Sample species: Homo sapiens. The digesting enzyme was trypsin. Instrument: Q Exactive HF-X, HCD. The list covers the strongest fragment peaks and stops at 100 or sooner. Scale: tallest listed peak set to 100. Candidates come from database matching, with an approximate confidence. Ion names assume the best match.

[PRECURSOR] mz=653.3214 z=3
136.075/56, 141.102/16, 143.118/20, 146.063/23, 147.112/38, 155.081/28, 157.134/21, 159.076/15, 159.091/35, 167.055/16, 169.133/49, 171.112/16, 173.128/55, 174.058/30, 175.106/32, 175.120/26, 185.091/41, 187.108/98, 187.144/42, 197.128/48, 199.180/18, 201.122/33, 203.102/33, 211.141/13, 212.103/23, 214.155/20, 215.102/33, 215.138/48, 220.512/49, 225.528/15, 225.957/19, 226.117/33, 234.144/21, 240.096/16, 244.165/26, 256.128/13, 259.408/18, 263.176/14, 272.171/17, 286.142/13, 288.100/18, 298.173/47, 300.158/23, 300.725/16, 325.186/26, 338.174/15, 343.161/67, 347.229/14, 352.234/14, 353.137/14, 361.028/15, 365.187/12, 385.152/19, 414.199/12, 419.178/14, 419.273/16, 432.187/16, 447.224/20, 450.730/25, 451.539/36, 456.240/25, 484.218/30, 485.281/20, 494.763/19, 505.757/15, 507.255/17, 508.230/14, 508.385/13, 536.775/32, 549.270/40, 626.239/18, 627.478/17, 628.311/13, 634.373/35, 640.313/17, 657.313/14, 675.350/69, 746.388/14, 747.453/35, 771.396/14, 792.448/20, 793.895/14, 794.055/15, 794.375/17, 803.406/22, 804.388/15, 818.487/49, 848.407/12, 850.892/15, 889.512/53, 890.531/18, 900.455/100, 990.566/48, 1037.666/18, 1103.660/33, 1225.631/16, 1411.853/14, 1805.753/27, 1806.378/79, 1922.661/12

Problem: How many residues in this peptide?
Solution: The peptide has 18 residues.

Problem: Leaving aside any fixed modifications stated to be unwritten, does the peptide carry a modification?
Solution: Yes: acetylation on the N-terminus.

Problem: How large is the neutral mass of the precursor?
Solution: Result 1956.942 Da; calc: (m/z − 1.00728) × 3.

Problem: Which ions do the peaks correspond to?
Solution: y1 at 147.112, y2 at 244.165, y6 at 675.350, y6(2+) at 338.174, y7 at 746.388, y8 at 803.406, y9 at 900.455, y9(2+) at 450.730, b1 at 174.058, b2 at 288.100, b3 at 385.152, b4 at 484.218, y7-NH3(2+) at 365.187, a1 at 146.063, Y immonium at 136.075

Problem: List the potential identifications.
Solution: (ac)-MNPVYSPVQPGAPYGNPK
Certainty: 0.99
Not ruled out: none found

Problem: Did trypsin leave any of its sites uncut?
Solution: Missed sites: 0.

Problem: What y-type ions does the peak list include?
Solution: y1, y2, y6, y7, y8 and y9.

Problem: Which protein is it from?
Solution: Protein FAM168A (FAM168A, Q92567), residues 1 to 18.